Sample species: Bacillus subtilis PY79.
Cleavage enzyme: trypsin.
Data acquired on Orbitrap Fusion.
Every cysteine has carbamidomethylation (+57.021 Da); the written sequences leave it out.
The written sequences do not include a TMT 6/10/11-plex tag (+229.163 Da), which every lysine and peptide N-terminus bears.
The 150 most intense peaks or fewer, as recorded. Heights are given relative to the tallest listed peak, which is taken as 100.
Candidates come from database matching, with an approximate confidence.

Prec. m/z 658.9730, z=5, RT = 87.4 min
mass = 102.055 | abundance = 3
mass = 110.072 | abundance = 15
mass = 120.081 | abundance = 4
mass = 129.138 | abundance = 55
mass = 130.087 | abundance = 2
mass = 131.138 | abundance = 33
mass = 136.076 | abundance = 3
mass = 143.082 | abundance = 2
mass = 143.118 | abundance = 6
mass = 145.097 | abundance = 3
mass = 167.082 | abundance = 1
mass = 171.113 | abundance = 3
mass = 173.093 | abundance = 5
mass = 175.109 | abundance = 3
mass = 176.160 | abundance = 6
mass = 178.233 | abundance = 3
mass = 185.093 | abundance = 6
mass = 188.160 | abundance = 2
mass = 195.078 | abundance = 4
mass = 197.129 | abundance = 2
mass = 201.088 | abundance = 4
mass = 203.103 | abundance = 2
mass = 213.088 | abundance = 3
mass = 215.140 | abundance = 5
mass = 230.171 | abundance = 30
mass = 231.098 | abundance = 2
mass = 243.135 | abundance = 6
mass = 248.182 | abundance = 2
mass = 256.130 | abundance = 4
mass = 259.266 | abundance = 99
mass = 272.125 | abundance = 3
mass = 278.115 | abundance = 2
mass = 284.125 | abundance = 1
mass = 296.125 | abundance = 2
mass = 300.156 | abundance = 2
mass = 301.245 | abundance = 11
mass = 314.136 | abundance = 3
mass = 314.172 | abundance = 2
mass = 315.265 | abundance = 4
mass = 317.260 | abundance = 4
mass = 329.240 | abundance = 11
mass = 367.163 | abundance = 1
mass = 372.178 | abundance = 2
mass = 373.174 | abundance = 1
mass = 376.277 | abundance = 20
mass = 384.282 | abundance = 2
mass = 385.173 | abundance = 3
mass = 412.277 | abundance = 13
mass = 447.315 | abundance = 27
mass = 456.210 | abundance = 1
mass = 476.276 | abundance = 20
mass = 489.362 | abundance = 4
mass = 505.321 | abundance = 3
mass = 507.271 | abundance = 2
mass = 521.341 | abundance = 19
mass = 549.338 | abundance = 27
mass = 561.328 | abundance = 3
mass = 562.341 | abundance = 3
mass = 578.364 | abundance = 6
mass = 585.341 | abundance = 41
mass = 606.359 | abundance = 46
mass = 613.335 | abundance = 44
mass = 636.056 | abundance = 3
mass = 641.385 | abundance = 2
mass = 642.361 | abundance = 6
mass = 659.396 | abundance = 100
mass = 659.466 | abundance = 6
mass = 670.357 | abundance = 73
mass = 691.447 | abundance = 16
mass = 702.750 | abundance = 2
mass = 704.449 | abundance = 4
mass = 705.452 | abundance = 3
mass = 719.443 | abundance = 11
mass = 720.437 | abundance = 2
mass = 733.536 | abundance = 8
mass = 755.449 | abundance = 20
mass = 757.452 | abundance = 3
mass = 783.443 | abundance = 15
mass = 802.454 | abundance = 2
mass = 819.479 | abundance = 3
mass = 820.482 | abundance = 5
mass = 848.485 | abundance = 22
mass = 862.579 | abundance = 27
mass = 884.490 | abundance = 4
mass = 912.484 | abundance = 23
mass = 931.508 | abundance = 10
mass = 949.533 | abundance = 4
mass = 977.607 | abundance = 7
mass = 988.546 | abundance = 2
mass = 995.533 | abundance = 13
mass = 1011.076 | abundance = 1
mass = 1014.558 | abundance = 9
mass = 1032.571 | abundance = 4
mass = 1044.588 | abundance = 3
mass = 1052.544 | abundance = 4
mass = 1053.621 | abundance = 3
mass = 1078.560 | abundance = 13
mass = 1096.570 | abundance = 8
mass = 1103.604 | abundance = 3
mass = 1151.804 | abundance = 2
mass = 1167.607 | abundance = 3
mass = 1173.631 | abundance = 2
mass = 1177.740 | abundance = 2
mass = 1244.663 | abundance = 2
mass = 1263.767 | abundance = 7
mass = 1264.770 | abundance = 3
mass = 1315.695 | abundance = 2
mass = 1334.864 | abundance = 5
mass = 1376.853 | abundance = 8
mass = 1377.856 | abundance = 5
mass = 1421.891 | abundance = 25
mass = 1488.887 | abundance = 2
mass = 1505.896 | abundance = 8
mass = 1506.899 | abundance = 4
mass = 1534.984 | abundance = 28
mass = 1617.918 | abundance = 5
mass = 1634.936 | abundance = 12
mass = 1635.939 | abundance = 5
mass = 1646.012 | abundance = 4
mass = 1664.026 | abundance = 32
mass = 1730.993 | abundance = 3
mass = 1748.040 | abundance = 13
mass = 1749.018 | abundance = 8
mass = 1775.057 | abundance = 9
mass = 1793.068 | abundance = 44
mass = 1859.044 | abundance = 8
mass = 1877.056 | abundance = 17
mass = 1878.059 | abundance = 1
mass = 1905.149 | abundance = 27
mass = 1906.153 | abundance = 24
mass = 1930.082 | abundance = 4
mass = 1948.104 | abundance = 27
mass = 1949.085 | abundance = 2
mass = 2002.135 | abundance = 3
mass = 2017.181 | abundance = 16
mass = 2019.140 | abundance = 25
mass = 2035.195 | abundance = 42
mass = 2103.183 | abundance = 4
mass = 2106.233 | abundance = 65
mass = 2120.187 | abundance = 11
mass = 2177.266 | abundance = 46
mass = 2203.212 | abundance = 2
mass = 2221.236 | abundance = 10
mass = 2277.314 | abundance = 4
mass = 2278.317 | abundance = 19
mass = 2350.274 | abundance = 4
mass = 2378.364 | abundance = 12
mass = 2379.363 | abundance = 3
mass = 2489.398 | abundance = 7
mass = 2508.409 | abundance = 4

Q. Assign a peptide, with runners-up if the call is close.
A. VM[Oxidation]HGLETTAAELEELSKDEKK
Est. probability: 99%

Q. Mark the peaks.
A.
m/z 376.28: y1 +K
m/z 733.54: y2 +K
m/z 862.58: y3 +E
m/z 977.61: y4 +D
m/z 1334.86: y5 +K
m/z 1421.89: y6 +S
m/z 1534.98: y7 +L
m/z 1664.03: y8 +E
m/z 1793.07: y9 +E
m/z 636.06: y10+++ +L
m/z 2035.20: y11 +E
m/z 2106.23: y12 +A
m/z 1053.62: y12++
m/z 702.75: y12+++
m/z 2177.27: y13 +A
m/z 2278.32: y14 +T
m/z 2508.41: y16 +ET
m/z 329.24: b1 +V
m/z 476.28: b2 +M[Oxidation]
m/z 613.34: b3 +H
m/z 670.36: b4 +G
m/z 783.44: b5 +L
m/z 912.48: b6 +E
m/z 507.27: b7++ +T
m/z 1646.01: y8-H2O
m/z 1775.06: y9-H2O
m/z 2017.18: y11-H2O
m/z 412.28: b2-CH4SO
m/z 549.34: b3-CH4SO
m/z 606.36: b4-CH4SO
m/z 719.44: b5-CH4SO
m/z 848.49: b6-CH4SO
m/z 949.53: b7-CH4SO
m/z 1096.57: b8-H2O
m/z 1167.61: b9-H2O
m/z 301.25: a1
m/z 585.34: a3
m/z 642.36: a4
m/z 755.45: a5
m/z 884.49: a6
m/z 143.08: int AA
m/z 143.12: int GL-CO
m/z 145.10: int TA-CO
m/z 171.11: int GL
m/z 173.09: int TA
m/z 175.11: int TT-CO
m/z 185.09: int TT-H2O
m/z 201.09: int AE
m/z 203.10: int TT
m/z 213.09: int ET-H2O
m/z 215.14: int LE-CO
m/z 231.10: int ET
m/z 243.14: int LE
m/z 272.13: int AAE
m/z 300.16: int GLE
m/z 314.17: int AEL
m/z 372.18: int ELE
m/z 373.17: int TAAE
m/z 102.06: imm(E)
m/z 110.07: imm(H)
m/z 230.17: cleaved tag
m/z 129.14: reporter
m/z 131.14: reporter

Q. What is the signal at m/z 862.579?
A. For m/z 862.579, the assignment is y3: the last 3 residues (EKK), charge 1+.